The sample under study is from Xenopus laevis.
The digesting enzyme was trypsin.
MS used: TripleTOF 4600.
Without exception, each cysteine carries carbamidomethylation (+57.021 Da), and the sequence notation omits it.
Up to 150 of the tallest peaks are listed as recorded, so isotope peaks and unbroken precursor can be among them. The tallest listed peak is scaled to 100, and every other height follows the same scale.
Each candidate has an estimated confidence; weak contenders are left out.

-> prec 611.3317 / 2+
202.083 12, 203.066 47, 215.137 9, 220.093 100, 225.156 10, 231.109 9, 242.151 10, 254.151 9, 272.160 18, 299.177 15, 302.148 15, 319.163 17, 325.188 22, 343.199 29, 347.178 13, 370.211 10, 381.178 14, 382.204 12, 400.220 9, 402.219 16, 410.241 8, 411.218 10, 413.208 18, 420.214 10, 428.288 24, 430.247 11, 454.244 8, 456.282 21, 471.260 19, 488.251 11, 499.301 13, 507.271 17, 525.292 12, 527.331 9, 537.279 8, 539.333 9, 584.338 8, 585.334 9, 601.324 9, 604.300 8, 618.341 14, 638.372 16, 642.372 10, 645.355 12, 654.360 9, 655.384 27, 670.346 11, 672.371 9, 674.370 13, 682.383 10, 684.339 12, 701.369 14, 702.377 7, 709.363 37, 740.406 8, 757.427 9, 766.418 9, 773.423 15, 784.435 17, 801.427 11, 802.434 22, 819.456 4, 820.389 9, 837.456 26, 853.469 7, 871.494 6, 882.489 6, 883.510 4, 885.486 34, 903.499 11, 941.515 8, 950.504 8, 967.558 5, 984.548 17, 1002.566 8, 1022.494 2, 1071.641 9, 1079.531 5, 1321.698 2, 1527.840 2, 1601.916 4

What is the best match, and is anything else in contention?
AITGLQAFTVSN (prob. 0.99)

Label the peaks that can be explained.
m/z 220.093: y2
m/z 203.066: y2-NH3
m/z 885.486: b9-H2O
m/z 343.199: b4
m/z 655.384: b7
m/z 428.288: a5
m/z 802.434: b8
m/z 325.188: b4-H2O
m/z 456.282: b5
m/z 272.160: ITG internal
m/z 984.548: b10-H2O
m/z 784.435: b8-H2O
m/z 319.163: y3
m/z 202.083: y2-H2O
m/z 903.499: b9
m/z 370.211: GLQA internal
m/z 420.214: y4
m/z 400.220: TGLQ internal
m/z 254.151: ITG-H2O internal
m/z 584.338: b6
m/z 1002.566: b10

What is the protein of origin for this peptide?
Glutaryl-CoA dehydrogenase, mitochondrial (gcdh.L, Q6AZV2), residues 429 to 440.

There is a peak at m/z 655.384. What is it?
The peak at m/z 655.384 is assigned to b7, which represents the first 7 residues (AITGLQA), charge 1+.

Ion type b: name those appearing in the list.
b4, b5, b6, b7, b8, b9 and b10.

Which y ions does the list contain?
y2, y3 and y4.